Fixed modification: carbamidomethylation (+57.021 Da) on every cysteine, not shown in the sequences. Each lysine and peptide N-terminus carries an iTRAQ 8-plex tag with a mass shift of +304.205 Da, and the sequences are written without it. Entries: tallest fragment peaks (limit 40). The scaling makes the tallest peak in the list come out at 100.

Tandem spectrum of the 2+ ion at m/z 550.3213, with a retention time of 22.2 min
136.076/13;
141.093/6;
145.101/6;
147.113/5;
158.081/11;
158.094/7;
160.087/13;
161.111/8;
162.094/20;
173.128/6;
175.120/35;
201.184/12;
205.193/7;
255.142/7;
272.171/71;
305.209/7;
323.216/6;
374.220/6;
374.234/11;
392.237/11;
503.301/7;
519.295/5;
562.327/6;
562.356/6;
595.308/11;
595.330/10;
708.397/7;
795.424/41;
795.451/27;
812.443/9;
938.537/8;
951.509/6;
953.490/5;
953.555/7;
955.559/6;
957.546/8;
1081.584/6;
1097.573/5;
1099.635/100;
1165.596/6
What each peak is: y1 +R 175.120 | y5 595.330 | y6 +I 708.397 | b1 +S 392.237 | b3 +IG 562.356 | b5 +YS 812.443 | y1-NH3 158.094 | parent 1099.635 | Y immonium 136.076
Interpretation: SIGYSIR - 90%
Formula: C42[13C]7H82N13[15N]O14
Matched intensity: 36%
Bond coverage: 5 of 6
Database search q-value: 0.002
Precursor neutral mass: 1098.628 Da

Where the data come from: This sample is of Felis catus origin. Protein digestion was performed with trypsin. MS/MS acquired on TripleTOF 5600.